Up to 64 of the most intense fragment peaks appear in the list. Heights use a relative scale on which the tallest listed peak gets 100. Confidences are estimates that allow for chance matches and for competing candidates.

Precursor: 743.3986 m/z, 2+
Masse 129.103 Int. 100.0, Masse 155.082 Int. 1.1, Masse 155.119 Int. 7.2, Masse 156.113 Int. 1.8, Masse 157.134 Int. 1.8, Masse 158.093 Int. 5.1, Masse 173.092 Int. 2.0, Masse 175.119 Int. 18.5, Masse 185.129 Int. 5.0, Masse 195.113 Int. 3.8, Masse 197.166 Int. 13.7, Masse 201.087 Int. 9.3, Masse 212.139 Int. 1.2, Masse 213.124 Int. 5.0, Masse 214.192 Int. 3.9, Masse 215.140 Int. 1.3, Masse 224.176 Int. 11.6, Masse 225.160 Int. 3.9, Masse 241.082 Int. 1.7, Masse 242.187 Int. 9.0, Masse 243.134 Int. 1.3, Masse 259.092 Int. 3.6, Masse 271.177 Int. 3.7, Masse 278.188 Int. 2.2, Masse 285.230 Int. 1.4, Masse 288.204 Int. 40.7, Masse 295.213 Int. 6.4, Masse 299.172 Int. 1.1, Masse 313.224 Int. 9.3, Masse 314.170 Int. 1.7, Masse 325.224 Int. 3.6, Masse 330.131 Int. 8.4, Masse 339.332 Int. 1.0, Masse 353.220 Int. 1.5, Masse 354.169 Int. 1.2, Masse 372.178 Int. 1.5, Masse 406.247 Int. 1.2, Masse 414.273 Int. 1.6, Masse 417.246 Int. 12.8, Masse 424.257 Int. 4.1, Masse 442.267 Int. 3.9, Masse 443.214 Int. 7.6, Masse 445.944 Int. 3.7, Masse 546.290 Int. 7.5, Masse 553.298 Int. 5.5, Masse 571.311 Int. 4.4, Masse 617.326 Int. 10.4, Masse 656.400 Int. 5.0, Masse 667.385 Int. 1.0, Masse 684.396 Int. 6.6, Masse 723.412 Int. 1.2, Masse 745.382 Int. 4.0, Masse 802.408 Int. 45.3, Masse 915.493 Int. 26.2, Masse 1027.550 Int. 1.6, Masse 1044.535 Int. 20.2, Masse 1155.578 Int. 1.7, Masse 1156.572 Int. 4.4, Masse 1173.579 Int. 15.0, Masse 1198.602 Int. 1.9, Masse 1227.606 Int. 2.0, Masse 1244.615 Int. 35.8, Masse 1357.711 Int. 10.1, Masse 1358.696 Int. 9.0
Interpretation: KLAEELGQAEELR
Conf.: 99%
Alternative assignments: nothing close
Formula: C63H108N18O23
Precursor mass error: -0.6 ppm
Matched intensity: 70%
Cleavages seen: 12 of 12
Source protein: NBPF family member NBPF3 (NBPF3, Q9H094)
Location: 137-149
Residues whose order the peaks leave open: none
Fragment annotation: 157.134: int. LA-CO; 158.093: y1-NH3+; 173.092: int. AE-CO; 175.119: y1+; 185.129: int. LA; 201.087: int. AE; 214.192: a2+; 215.140: int. EL-CO; 224.176: b2-H2O+; 225.160: b2-NH3+; 241.082: int. EE-H2O; 242.187: b2+; 243.134: int. EL; 259.092: int. EE; 271.177: y2-NH3+; 285.230: a3+; 288.204: y2+; 295.213: b3-H2O+; 299.172: int. LGQ; 313.224: b3+; 314.170: int. LAE; 330.131: int. AEE; 354.169: int. EEL-H2O; 372.178: int. EEL; 414.273: a4+; 417.246: y3+; 424.257: b4-H2O+; 442.267: b4+; 443.214: int. LAEE; 546.290: y4+; 553.298: b5-H2O+; 571.311: b5+; 617.326: y5+; 656.400: a6+; 684.396: b6+; 723.412: b7-H2O+; 745.382: y6+; 802.408: y7+; 915.493: y8+; 1044.535: y9+; 1173.579: y10+; 1198.602: b11+; 1244.615: y11+; 1357.711: y12+

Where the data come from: The sample derives from Homo sapiens. Fragmentation was carried out by HCD.